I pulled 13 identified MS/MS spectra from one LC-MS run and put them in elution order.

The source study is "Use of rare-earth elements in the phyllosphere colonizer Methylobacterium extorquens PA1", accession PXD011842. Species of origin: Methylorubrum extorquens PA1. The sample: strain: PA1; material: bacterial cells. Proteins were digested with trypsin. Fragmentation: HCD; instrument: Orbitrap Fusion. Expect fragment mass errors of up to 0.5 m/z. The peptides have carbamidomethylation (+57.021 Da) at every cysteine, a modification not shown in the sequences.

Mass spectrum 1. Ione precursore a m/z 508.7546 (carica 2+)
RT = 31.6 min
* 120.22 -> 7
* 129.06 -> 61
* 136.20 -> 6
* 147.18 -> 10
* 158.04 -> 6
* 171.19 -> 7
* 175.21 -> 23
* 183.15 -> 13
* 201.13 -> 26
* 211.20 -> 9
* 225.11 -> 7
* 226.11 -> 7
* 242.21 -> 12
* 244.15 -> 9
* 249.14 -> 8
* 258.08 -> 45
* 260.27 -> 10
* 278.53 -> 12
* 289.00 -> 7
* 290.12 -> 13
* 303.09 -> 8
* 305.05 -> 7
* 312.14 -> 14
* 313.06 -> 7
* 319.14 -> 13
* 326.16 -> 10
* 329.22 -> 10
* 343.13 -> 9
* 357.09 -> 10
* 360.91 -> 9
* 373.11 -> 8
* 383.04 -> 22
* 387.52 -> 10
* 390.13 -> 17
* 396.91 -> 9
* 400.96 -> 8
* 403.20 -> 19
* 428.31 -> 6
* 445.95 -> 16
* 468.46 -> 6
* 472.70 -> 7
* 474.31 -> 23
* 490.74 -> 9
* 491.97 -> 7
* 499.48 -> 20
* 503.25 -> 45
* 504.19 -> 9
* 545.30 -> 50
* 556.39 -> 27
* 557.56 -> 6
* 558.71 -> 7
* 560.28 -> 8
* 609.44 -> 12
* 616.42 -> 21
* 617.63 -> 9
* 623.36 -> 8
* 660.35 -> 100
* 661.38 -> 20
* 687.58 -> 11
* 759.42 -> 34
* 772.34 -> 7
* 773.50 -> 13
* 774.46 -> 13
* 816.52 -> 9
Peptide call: GAEVDAALRD
How sure: confident
Mods: none
Precursor error: +1.2 ppm
Order taken from the database: G1-A2, R9-D10
Fragment annotation: b2 129.06, b3 258.08, y2 290.12, a4 329.22, b4 357.09, y3 403.20, y4 474.31, y5 545.30, y6 660.35, y6+i 661.38, y7 759.42

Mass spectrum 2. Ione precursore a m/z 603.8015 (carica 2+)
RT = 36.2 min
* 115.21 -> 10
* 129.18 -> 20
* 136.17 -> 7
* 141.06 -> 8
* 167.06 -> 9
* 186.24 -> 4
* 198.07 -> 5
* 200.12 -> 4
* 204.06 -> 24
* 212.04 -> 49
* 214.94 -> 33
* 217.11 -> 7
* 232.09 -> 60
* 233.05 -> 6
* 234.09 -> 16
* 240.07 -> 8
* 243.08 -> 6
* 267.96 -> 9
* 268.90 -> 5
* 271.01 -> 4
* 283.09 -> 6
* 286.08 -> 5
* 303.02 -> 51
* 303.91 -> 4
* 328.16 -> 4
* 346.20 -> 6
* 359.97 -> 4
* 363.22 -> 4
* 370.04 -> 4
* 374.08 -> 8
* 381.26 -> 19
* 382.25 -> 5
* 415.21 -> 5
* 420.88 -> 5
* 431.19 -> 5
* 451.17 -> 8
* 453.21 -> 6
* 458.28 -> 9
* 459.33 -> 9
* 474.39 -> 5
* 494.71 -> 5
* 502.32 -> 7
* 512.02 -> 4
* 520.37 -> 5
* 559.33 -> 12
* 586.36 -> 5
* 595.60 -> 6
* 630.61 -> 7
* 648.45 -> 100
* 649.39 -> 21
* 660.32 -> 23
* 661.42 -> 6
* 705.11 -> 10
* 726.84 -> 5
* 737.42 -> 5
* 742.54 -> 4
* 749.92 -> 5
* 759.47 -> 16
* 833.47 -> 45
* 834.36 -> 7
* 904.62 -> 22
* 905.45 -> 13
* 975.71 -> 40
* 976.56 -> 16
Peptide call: ACAAGQPGLFSK
How sure: confident
Mods: only the fixed ones
Precursor error: +1.8 ppm
Order taken from the database: A1-C2, P7-L9, S11-K12
Fragment annotation: y1-H2O 129.18, a2 204.06, y2-NH3 217.11, b2 232.09, y2 234.09, b3 303.02, a4 346.20, y3-H2O 363.22, b4 374.08, y3 381.26, y3+i 382.25, b5 431.19, b6 559.33, y6 648.45, y6+i 649.39, y7-NH3 759.47, y8 833.47, y8+i 834.36, y9 904.62, y9+i 905.45, y10 975.71, y10+i 976.56

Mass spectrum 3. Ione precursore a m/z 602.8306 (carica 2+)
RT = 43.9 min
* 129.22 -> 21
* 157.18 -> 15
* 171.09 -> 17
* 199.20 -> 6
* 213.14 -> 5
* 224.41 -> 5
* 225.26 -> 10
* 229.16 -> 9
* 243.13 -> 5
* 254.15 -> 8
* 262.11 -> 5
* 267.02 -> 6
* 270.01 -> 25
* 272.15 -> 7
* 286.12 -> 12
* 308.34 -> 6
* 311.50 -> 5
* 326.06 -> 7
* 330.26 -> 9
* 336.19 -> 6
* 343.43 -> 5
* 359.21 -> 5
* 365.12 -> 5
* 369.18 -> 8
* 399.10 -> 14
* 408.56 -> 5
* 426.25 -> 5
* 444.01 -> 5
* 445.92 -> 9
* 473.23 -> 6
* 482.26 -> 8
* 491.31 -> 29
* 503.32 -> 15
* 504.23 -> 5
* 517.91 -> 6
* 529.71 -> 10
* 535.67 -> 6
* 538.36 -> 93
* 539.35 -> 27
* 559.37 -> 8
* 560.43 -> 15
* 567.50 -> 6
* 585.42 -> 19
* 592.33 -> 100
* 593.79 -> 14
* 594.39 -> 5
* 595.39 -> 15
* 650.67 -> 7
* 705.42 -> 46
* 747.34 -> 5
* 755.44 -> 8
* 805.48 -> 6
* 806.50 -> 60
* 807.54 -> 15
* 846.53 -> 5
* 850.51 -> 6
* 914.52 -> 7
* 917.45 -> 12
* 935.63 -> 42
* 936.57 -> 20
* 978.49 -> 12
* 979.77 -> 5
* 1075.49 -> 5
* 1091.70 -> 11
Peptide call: LGVETLTTTNR
How sure: confident
Mods: none
Precursor error: +0.6 ppm
Order taken from the database: T8-R11
Fragment annotation: y1-H2O 157.18, b2 171.09, y2-NH3 272.15, y4-H2O 473.23, b5-H2O 482.26, y4 491.31, y9(2+) 517.91, a6 585.42, y5 592.33, precursor-H2O(2+) 593.79, b6-H2O 595.39, y6 705.42, y7 806.50, y7+i 807.54, y8-H2O 917.45, y8 935.63, y8+i 936.57, y10 1091.70

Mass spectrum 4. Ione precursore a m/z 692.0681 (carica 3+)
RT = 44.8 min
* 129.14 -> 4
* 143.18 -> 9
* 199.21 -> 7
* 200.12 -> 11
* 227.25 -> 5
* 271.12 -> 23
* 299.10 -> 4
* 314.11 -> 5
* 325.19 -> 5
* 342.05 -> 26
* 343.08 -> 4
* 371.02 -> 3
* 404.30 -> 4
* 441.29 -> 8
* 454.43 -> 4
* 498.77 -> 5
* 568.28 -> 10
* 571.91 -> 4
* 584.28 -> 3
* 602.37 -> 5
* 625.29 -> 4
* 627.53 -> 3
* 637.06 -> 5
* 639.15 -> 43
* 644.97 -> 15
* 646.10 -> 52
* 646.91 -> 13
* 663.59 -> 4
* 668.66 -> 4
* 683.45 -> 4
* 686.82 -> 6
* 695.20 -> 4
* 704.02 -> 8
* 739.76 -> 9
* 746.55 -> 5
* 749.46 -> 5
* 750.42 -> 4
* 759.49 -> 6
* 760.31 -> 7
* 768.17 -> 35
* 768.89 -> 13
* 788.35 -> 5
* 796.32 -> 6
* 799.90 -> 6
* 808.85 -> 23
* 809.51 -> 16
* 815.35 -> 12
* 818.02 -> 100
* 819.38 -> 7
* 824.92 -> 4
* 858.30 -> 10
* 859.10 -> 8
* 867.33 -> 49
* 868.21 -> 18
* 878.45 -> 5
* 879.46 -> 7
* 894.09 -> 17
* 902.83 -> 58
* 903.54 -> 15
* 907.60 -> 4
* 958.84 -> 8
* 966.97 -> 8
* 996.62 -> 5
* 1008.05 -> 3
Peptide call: AAQAVVEDGVARPILVGRPR
How sure: probable
Mods: none
Precursor error: +0.9 ppm
Order taken from the database: E7-D8, G9-V10, A11-R12, P13-R20
Fragment annotation: b2 143.18, b3 271.12, b4-NH3 325.19, b4 342.05, b5 441.29, y10(2+) 568.28, y18(3+) 644.97, y12(2+) 646.10, y14(2+) 768.17, b17-H2O(2+) or b17-NH3(2+) 815.35, y16-H2O(2+) 858.30, y16(2+) 867.33, y17(2+) 902.83, y8 907.60, y18(2+) 966.97

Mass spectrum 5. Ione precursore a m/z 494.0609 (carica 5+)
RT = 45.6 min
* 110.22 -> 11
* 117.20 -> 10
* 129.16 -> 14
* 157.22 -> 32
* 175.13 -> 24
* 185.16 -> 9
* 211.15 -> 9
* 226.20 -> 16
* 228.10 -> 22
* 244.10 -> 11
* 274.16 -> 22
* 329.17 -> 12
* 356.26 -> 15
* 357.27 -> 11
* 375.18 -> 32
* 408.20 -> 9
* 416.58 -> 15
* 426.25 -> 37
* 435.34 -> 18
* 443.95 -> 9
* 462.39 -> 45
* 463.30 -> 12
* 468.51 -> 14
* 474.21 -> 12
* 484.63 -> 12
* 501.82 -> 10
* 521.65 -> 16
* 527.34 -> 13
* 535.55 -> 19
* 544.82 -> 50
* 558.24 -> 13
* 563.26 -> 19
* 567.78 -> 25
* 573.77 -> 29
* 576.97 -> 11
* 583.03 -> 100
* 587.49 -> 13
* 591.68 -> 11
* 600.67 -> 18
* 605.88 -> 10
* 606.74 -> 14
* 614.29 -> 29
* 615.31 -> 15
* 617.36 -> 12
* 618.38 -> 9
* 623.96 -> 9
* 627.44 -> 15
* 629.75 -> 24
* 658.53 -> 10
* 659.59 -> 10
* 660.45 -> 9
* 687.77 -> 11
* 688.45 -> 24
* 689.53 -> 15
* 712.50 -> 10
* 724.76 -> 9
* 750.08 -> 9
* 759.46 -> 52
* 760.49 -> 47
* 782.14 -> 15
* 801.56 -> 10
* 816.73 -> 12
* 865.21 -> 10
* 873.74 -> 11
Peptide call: ALDKIFILHADHEQNASTSTVR
How sure: confident
Mods: none
Precursor error: +0.7 ppm
Order taken from the database: A1-L2, D3-F6, L8-Q14, A16-S17
Fragment annotation: a2 157.22, y1 175.13, b2 185.16, y2 274.16, y3 375.18, y4 462.39, y4+i 463.30, b14(3+) 544.82, y5 563.26, b15(3+) 583.03, b6 688.45, b7 801.56, b15(2+) 873.74

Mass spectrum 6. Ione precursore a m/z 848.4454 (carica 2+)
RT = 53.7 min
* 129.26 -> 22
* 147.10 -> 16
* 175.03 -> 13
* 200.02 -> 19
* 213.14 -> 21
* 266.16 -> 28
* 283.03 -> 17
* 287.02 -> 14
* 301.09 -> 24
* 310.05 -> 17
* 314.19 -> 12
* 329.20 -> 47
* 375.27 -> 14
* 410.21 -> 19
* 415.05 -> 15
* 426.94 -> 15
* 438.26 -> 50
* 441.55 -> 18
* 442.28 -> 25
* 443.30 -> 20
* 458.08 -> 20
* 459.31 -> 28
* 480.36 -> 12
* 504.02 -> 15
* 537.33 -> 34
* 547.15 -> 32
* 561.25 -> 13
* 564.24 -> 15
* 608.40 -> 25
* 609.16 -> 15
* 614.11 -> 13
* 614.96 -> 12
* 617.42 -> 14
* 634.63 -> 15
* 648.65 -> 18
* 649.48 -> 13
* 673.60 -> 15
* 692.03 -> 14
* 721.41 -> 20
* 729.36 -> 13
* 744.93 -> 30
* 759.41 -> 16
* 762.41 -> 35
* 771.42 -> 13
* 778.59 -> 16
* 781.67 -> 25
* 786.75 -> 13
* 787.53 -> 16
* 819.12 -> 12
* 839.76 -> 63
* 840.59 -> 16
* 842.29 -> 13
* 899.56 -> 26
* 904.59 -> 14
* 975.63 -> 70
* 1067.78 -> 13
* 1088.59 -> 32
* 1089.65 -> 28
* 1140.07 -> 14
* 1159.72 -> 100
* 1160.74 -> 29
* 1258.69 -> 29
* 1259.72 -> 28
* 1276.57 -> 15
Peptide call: ATHQVALGFVVEDGPR
How sure: confident
Mods: none
Precursor error: +1.3 ppm
Order taken from the database: A1-T2, V10-D13, G14-P15
Fragment annotation: y1 175.03, b3 310.05, y3 329.20, a4 410.21, b4 438.26, b5 537.33, b6 608.40, b7 721.41, y14(2+) 762.41, y7 771.42, b8 778.59, precursor-H2O(2+) 839.76, y9 975.63, y10 1088.59, y10+i 1089.65, y11 1159.72, y11+i 1160.74, y12 1258.69, y12+i 1259.72

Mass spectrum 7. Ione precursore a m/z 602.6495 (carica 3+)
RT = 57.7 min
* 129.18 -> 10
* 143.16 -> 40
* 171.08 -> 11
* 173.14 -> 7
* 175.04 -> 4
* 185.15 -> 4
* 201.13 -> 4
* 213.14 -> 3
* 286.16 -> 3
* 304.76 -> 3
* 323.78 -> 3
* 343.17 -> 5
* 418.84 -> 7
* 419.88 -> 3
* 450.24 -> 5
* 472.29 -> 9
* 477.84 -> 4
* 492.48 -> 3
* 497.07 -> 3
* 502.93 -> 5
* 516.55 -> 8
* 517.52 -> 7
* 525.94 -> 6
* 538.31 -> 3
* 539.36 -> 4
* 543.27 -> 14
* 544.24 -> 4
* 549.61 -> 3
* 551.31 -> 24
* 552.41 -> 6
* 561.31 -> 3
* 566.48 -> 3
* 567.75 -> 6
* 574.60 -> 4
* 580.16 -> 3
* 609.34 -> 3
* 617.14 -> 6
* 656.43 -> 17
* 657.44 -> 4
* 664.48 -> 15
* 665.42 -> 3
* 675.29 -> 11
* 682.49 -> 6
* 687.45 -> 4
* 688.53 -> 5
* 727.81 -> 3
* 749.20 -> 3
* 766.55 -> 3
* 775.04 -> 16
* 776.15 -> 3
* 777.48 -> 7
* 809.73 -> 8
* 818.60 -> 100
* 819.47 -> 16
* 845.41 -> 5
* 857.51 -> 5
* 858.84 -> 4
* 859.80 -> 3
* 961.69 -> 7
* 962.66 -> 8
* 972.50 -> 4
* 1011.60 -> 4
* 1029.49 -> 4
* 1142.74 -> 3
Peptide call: GISGQMRDPSLLTFQR
How sure: confident
Mods: none
Precursor error: +0.7 ppm
Order taken from the database: G1-I2, G4-Q5, M6-D8, P9-S10, F14-Q15
Fragment annotation: a2 143.16, b2 171.08, y1 175.04, y2-NH3 286.16, y3 450.24, y4 551.31, y4+i 552.41, y5 664.48, y5+i 665.42, y11(2+) 682.49, y13(2+) 775.04, y6 777.48, y14-H2O(2+) or y14-NH3(2+) 809.73, y14(2+) 818.60, b8 845.41, y8 961.69, b10 1029.49

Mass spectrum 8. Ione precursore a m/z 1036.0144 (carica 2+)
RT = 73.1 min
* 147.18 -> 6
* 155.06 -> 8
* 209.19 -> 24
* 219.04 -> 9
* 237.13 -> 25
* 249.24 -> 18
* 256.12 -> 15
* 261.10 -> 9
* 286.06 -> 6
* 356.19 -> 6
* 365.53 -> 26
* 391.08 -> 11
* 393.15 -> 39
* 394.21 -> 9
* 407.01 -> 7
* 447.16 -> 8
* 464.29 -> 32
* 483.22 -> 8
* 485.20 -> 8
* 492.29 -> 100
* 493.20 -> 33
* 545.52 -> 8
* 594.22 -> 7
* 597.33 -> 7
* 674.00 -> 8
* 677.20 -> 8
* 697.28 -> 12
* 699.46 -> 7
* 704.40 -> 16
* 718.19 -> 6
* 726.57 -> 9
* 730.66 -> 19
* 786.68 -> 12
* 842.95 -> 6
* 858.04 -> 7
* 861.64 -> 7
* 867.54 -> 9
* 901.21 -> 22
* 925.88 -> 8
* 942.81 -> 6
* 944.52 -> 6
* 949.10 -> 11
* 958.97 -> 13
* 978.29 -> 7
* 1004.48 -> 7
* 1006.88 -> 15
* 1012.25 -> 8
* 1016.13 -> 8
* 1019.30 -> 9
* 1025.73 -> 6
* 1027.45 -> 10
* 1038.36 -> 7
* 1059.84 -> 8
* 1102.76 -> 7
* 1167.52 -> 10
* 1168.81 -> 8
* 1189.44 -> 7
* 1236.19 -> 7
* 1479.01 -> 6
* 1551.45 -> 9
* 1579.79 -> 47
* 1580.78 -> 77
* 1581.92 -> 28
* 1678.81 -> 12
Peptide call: GVVHVPDSISDETAAAMMLK
How sure: probable
Mods: none
Precursor error: +0.8 ppm
Order taken from the database: G1-V3, P6-D7, S8-I9, S10-M17, M18-L19
Fragment annotation: y1 147.18, b3 256.12, y3 391.08, b4 393.15, b4+i 394.21, a5 464.29, b5 492.29, b5+i 493.20, b7 704.40, y18-H2O(2+) 949.10, y11 1167.52, y15 1579.79, y16 1678.81

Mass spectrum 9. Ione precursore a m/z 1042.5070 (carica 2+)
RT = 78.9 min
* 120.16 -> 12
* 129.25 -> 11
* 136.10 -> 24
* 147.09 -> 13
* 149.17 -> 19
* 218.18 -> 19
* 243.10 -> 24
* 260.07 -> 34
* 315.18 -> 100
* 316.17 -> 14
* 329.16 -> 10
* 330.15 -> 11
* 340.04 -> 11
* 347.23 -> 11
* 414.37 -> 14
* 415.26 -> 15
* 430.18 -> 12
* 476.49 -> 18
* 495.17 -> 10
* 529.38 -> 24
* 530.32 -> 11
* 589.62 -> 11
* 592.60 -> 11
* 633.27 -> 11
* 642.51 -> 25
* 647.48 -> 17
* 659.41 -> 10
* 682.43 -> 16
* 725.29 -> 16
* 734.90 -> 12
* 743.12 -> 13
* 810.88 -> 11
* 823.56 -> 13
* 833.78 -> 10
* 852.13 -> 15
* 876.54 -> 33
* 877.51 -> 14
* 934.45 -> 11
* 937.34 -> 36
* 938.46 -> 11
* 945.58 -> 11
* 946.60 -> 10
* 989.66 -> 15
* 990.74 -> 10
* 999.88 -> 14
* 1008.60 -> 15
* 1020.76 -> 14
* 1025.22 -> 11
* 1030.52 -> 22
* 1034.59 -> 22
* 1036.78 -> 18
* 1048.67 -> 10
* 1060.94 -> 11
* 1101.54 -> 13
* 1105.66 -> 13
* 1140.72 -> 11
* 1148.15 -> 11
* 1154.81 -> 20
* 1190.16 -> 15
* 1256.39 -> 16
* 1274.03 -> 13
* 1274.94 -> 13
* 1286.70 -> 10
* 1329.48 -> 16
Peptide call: MQSFDSDGVQIAYIDVPAK
How sure: confident
Mods: none
Precursor error: +3.0 ppm
Order taken from the database: M1-Q2, F4-Q10, A12-Y13
Fragment annotation: imm(F) 120.16, y1-H2O 129.25, imm(Y) 136.10, y1 147.09, y2 218.18, b2-NH3 243.10, b2 260.07, y3 315.18, b3-H2O 329.16, b3-NH3 330.15, b3 347.23, y4 414.37, y5 529.38, y5+i 530.32, y6 642.51, y8 876.54, y8+i 877.51, y9 989.66, y9+i 990.74

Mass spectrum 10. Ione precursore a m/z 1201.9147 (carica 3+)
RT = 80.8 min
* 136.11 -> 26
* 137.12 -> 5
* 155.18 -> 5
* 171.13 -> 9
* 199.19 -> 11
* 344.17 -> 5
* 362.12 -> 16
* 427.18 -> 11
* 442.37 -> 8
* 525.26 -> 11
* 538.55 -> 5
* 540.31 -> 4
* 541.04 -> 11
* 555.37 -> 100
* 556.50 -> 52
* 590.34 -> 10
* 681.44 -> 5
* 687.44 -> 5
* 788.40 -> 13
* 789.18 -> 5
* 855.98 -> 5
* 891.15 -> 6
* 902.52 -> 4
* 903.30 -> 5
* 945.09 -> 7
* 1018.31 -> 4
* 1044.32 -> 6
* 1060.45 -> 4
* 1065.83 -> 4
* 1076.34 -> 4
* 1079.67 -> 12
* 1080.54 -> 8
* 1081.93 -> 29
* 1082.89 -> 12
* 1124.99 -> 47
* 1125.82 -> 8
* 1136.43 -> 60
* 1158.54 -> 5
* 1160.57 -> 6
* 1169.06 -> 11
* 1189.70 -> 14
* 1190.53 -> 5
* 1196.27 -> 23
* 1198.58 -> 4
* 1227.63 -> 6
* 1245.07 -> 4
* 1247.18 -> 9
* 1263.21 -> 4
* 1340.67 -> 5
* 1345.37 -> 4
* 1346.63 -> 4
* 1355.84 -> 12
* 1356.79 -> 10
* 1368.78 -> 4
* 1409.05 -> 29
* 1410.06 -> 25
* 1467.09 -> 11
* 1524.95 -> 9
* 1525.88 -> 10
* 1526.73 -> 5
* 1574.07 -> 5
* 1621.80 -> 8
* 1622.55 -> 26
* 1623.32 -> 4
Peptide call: TPYPVDDPNIDEPRGPGSEPDYLPGGPTDPGIRL
How sure: probable
Mods: none
Precursor error: +1.6 ppm
Order taken from the database: T1-P2, P4-D7, P8-D11, E12-P13, R14-D21, Y22-L23, P24-G26, P27-D29, P30-L34
Fragment annotation: imm(Y) 136.11, a2 171.13, b2 199.19, b3-H2O 344.17, b3 362.12, y5 555.37, b7 788.40, y21(2+) 1076.34, y11 1079.67, y11+i 1080.54, y31(3+) 1081.93, b21(2+) or y22(2+) 1124.99, precursor-H2O(3+) 1196.27, b11 1227.63, b23(2+) 1263.21, y13 1355.84, y13+i 1356.79, b26(2+) 1368.78, y27(2+) 1409.05, y31(2+) 1621.80

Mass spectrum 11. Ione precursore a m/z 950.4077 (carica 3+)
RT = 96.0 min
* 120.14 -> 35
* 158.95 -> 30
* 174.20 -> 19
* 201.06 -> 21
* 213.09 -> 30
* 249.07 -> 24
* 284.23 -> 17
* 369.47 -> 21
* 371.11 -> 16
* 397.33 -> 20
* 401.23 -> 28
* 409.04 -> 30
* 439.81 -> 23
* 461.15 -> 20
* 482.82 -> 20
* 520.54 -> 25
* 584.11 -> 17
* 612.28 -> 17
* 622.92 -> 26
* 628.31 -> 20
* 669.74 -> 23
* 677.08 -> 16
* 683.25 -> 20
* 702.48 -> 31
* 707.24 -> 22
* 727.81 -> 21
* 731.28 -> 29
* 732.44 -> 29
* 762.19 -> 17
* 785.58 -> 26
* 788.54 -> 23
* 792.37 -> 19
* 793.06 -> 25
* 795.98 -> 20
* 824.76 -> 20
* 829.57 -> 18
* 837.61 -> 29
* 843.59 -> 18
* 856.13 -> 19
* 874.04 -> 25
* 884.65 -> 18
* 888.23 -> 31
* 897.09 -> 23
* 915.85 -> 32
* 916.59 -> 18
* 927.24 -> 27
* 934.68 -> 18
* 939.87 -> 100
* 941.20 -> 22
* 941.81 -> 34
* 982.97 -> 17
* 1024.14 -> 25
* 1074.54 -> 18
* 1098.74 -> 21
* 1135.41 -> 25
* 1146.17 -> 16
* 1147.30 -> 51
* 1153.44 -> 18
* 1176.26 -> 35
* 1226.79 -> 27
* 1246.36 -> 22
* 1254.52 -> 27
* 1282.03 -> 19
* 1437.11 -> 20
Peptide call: HGFEIVQDWFDFASCDYYEAHGR
How sure: probable
Mods: only the fixed ones
Precursor error: +1.3 ppm
Order taken from the database: H1-F3, E4-I5, Q7-F10, D11-Y17, Y18-R23
Fragment annotation: imm(F) 120.14, imm(W) 158.95, b5 584.11, b6 683.25, y6 732.44, y13(2+) 795.98, y9-NH3 1153.44, y20(2+) 1254.52

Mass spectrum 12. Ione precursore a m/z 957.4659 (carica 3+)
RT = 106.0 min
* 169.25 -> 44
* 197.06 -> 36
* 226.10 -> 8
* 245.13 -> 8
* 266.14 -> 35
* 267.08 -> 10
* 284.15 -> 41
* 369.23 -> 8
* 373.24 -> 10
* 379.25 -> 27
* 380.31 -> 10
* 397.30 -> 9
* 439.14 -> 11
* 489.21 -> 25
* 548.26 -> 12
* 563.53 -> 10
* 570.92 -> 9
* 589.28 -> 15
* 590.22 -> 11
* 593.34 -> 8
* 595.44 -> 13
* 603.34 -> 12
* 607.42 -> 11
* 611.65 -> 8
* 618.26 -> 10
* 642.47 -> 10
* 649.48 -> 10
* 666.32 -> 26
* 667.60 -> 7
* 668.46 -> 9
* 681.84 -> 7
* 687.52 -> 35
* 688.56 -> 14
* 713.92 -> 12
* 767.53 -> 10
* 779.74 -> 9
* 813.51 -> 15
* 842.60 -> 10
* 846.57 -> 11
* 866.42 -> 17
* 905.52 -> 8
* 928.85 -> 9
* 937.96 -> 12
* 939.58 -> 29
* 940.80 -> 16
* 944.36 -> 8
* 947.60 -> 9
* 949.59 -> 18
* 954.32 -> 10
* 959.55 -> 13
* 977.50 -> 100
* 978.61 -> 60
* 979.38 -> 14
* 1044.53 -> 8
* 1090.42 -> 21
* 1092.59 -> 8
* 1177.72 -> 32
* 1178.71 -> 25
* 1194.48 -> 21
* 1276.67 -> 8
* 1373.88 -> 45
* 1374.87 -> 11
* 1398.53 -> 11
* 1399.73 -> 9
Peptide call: GAPFSFCVSDGCLVPVSLPTLATDTMK
How sure: confident
Mods: only the fixed ones
Precursor error: +2.0 ppm
Order taken from the database: G1-P3, S5-F6, S9-L13, P19-L21, T23-D24, T25-K27
Fragment annotation: b3 226.10, b4 373.24, y3 379.25, y3+i 380.31, y9(2+) 489.21, b6-H2O or y11(2+) 589.28, y5 595.44, b6 607.42, y6 666.32, y13(2+) 687.52, b7 767.53, b8 866.42, b18(2+) 947.60, y18(2+) or y9-H2O 959.55, y9 977.50, y9+i 978.61, y10 1090.42, y11 1177.72, y11+i 1178.71, y12 1276.67, y13 1373.88, y13+i 1374.87, b13 1398.53, b13+i 1399.73

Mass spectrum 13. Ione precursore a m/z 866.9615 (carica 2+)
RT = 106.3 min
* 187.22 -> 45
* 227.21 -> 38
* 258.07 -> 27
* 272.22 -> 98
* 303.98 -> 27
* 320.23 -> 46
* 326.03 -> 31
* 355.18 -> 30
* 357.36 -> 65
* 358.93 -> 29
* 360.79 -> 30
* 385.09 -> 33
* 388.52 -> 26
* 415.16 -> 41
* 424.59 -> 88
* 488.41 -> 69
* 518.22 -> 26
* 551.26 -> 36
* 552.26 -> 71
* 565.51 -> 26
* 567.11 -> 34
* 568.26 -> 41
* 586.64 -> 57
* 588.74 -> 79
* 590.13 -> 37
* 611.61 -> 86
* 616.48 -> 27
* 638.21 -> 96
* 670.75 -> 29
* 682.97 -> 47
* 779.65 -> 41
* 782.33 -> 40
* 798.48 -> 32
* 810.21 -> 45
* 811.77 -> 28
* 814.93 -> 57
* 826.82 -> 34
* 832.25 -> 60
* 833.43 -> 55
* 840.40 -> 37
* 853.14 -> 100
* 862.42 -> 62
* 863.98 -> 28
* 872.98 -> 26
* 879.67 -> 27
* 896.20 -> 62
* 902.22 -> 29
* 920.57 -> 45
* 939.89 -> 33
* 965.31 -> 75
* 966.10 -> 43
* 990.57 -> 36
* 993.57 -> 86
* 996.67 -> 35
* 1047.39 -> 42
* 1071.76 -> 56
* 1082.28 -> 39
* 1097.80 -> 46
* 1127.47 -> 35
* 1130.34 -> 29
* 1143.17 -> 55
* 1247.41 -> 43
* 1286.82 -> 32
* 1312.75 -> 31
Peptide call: TGLITTLIEMGADIER
How sure: probable
Mods: none
Precursor error: +0.4 ppm
Order taken from the database: T1-L3, T6-I8, E9-G11, A12-I14, E15-R16
Fragment annotation: b3 272.22, y2 303.98, b4 385.09, y8 920.57, b11 1130.34, y11 1247.41